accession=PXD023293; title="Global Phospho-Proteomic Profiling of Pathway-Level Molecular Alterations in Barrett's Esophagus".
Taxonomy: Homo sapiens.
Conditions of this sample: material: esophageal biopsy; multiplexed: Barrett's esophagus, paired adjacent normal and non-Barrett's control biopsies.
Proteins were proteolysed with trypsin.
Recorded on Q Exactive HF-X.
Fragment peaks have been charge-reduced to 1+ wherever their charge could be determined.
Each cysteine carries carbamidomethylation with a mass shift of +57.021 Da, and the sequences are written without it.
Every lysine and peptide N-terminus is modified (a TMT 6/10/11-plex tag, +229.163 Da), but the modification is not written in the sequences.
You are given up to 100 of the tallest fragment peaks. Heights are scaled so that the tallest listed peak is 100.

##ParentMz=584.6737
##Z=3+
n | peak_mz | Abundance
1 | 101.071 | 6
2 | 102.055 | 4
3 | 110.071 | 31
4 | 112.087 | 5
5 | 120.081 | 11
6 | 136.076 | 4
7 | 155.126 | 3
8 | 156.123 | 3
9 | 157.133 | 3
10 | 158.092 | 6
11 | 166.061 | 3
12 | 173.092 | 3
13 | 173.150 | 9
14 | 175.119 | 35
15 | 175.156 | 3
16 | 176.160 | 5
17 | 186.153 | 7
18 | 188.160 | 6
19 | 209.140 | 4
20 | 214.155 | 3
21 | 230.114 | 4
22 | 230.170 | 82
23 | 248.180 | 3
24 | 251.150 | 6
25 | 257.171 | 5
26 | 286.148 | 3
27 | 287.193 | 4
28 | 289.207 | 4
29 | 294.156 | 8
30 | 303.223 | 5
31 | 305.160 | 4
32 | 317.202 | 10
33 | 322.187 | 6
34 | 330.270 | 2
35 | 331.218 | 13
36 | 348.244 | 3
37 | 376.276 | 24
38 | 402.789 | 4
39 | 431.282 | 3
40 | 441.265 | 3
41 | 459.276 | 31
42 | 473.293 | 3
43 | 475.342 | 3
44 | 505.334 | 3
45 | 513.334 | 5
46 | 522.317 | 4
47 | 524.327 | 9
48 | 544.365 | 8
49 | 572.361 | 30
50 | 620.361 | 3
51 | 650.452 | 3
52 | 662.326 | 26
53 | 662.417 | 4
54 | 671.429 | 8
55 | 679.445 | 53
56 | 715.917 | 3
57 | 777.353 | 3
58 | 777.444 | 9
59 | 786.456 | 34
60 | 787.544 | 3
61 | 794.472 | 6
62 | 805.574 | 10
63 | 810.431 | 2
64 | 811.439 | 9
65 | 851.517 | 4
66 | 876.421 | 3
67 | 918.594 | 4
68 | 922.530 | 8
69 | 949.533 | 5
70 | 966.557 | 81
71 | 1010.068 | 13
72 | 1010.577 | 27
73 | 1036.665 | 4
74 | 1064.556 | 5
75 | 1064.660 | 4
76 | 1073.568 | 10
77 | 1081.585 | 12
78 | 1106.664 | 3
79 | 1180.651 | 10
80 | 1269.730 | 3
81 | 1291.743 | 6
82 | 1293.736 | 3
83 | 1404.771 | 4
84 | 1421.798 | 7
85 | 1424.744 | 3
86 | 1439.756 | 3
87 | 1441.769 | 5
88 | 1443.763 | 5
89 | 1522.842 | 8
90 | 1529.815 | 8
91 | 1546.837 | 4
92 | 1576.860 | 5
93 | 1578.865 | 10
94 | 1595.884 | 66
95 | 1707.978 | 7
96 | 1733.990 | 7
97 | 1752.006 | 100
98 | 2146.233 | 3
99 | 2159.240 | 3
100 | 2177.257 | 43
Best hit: TQLVDTADKFR [confident]
PTMs: only the fixed ones
Molecular formula: C72[13C]8H132N18[15N]2O23
Calculated monoisotopic mass: 1750.9983 Da
Precursor error: +0.5 ppm
Cleavages seen: 9 of 10
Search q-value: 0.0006
Taxon: Homo sapiens
Stretches of unproven order: T6-A7
Ion assignments: precursor = 1752.006 | whole tag = 230.170 | y6 = 966.557 | y3 = 679.445 | y1 = 175.119 | b5 = 786.456 | b2 = 459.276 | b3 = 572.361 | b1 = 331.218 | y7 = 1081.585 | Imm-F = 120.081 | y8 = 1180.651 | b8 = 1073.568 | y4-NH3 = 777.444 | b4 = 671.429 | a3 = 544.365 | y10 = 1421.798 | y4 = 794.472 | y1-NH3 = 158.092 | y2 = 322.187 | Imm-Q = 101.071 | a1 = 303.223 | y6-NH3 = 949.533 | Imm-R-NH3 = 112.087 | y7-NH3 = 1064.556 | y3-NH3 = 662.417 | y10-NH3 = 1404.771 | y2-NH3 = 305.160 | a2 = 431.282 | y9 = 1293.736 | b9^2 = 715.917 | DKF internal = 620.361 | b2-H2O = 441.265